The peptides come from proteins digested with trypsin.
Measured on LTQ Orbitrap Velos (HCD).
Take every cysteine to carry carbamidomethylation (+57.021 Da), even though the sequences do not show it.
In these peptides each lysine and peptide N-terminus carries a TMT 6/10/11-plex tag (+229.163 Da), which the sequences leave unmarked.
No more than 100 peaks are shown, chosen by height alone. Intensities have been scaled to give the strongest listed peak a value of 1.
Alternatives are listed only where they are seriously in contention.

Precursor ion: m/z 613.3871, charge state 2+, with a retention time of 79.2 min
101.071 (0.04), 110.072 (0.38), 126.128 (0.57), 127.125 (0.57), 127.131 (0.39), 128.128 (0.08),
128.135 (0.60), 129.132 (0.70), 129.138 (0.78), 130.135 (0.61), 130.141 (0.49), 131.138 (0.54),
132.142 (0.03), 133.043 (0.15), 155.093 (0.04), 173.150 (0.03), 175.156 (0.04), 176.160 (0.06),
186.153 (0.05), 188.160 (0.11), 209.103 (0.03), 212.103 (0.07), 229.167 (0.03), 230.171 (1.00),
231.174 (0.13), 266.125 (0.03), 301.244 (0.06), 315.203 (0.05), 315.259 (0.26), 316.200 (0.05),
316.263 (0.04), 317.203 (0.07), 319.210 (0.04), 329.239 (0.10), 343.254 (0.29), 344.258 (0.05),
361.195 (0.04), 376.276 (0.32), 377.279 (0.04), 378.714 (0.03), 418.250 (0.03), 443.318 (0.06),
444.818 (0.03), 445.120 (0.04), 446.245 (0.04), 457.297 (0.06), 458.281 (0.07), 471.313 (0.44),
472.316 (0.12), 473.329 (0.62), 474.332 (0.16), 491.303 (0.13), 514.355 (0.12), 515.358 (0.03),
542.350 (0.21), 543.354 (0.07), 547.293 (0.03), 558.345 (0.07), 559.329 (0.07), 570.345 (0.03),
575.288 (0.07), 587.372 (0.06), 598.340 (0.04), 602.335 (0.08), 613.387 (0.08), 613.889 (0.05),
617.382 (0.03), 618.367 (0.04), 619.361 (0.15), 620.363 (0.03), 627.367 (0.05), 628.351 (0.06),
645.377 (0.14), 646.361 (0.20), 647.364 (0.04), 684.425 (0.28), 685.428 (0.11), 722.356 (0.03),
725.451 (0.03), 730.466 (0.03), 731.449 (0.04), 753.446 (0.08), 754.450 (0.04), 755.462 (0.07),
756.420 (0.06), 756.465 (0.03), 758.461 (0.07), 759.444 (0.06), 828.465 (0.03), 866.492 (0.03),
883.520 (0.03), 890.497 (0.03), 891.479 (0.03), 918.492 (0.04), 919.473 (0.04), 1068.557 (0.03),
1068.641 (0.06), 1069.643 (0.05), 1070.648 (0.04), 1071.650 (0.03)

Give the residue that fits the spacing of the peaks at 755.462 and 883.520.
Between the peaks lies a gap of 128.058, matching glutamine (Q), for which the residue mass is 128.059.

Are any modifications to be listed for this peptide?
No, there is none to report.

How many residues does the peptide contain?
It contains 7 residues.

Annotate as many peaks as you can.
y1 +K at 376.276, y2 +P at 473.329, y3 +N at 587.372, y4 +P at 684.425, y5 +A at 755.462, y6 +Q at 883.520, b1 +I at 343.254, b2 +Q at 471.313, b3 +A at 542.350, b5 +PN at 753.446, y3-NH3 at 570.345, y6-NH3 at 866.492, a1 at 315.259, a2 at 443.318, a3 at 514.355, a5 at 725.451, prec²⁺ at 613.387, Q immonium at 101.071, whole tag at 230.171, reporter at 126.128, reporter at 127.125, reporter at 127.131, reporter at 128.128, reporter at 128.135, reporter at 129.132, reporter at 129.138, reporter at 130.135, reporter at 130.141, reporter at 131.138, reporter 13C at 132.142, whole tag 13C at 231.174, a1 13C at 316.263, b1 13C at 344.258, y1 13C at 377.279, b2 13C at 472.316, y2 13C at 474.332, a3 13C at 515.358, b3 13C at 543.354, prec²⁺ 13C at 613.889, y4 13C at 685.428, b5 13C at 754.450, y5 13C at 756.465

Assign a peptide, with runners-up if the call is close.
IQAPNPK
ID confidence: 0.99

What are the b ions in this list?
b1, b2, b3 and b5.

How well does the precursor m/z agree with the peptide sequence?
Error in ppm: 0.0 (calculated m/z 613.3871).

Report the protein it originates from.
Semenogelin-1 (SEMG1, P04279), residues 388 to 394.

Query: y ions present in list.
y1, y2, y3, y4, y5 and y6.